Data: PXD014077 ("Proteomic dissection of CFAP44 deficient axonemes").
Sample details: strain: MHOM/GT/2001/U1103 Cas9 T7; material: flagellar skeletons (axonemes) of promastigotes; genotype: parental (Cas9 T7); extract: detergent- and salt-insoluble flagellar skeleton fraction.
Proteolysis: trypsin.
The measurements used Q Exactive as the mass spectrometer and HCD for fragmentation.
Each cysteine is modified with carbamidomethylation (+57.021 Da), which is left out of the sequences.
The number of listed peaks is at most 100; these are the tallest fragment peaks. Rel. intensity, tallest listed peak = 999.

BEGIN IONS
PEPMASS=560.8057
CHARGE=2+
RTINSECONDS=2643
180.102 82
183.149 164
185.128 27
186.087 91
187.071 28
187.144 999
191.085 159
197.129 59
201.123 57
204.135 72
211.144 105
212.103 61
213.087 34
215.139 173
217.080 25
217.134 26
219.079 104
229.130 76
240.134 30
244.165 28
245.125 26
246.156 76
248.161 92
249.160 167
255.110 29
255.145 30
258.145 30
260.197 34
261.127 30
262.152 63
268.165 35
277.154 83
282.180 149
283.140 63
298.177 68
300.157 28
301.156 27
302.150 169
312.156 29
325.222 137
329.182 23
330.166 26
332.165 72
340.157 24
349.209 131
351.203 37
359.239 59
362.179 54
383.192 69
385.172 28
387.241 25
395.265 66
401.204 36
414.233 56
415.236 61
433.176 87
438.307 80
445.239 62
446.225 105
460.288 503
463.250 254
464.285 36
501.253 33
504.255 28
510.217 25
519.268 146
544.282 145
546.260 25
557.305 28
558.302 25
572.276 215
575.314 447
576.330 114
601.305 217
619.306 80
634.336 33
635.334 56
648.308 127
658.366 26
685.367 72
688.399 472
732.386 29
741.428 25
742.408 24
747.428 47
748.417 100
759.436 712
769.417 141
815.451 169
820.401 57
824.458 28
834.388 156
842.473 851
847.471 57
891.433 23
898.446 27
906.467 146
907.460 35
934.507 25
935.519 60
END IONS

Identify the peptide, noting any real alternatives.
TLM[+15.9949]ALDTIAR
How sure: 99%

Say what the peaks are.
187.144	a2
842.473	y8-CH4SO
759.436	y7
460.288	y4
688.399	y6
575.314	y5
215.139	b2
906.467	y8
246.156	y2
229.130	y2-NH3
332.165	int LM[+15.9949]A
298.177	b3-CH4SO
197.129	b2-H2O
359.239	y3
362.179	b3
401.204	int ALDT
312.156	int LDT-H2O
300.157	int ALD
557.305	y5-H2O
330.166	int LDT
741.428	y7-H2O
742.408	y7-NH3

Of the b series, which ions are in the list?
b2 and b3.

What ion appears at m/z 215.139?
The peak at m/z 215.139 belongs to b2, i.e. the first 2 residues (TL), charge 1+.

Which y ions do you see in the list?
y2, y3, y4, y5, y6, y7 and y8.

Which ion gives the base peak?
Assignment for m/z 187.144: a2, i.e. the first 2 residues (TL), charge 1+, minus CO.